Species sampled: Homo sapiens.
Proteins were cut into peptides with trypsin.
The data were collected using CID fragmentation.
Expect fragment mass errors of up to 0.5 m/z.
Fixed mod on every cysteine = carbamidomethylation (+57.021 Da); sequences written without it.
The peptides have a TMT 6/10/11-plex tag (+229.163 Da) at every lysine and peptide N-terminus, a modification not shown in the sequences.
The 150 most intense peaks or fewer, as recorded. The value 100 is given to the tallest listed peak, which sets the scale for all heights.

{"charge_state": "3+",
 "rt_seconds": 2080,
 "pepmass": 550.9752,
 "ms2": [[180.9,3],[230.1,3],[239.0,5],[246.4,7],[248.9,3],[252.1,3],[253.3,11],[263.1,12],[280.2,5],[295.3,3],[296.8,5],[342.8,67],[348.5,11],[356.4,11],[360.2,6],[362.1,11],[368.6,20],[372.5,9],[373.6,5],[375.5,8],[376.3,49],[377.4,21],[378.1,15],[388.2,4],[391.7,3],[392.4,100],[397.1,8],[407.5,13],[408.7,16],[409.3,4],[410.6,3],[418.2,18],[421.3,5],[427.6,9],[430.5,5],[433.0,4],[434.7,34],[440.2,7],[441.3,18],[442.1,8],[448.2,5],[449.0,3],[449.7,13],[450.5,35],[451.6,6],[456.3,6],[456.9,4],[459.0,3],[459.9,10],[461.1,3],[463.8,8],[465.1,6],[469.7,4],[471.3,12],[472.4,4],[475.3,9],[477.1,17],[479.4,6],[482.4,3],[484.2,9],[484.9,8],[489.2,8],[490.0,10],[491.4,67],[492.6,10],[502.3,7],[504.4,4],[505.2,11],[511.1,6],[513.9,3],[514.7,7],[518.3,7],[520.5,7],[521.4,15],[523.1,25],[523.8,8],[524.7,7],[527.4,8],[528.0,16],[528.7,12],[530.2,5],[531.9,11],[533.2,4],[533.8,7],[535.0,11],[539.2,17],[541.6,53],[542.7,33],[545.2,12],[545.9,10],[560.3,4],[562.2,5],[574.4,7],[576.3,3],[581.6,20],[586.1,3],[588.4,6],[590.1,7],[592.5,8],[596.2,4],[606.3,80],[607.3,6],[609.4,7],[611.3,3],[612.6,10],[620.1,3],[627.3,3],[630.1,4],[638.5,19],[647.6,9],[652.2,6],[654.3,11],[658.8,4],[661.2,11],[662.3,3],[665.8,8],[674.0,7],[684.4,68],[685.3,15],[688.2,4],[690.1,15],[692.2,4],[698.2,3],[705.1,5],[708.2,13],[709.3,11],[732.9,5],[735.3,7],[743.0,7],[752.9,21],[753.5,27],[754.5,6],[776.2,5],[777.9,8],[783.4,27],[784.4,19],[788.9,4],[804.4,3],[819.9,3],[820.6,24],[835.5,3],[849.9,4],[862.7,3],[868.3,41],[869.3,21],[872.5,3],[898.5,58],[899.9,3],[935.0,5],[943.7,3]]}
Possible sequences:
#1 AAVNVVDFDDK (99%)
Calculated monoisotopic mass: 1649.9030 Da | Error: +0.4 ppm | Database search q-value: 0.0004 | Residues the ladder does not order: A1-V3, N4-V5
Ions assigned: y1+ at 376.3, y2+ at 491.4, y3+ at 606.3, y4+ at 753.5, y5+ at 868.3, y5++ at 434.7, y6++ at 484.2, b3+ at 471.3, b5+ at 684.4, b5++ at 342.8, b6+ at 783.4, b6++ at 392.4, b7+ at 898.5, b7++ at 449.7, b10++ at 638.5, prec-H2O+++ at 545.2, b3+ 13C at 472.4, y3+ 13C at 607.3, b5+ 13C at 685.3, y4+ 13C at 754.5, y5+ 13C at 869.3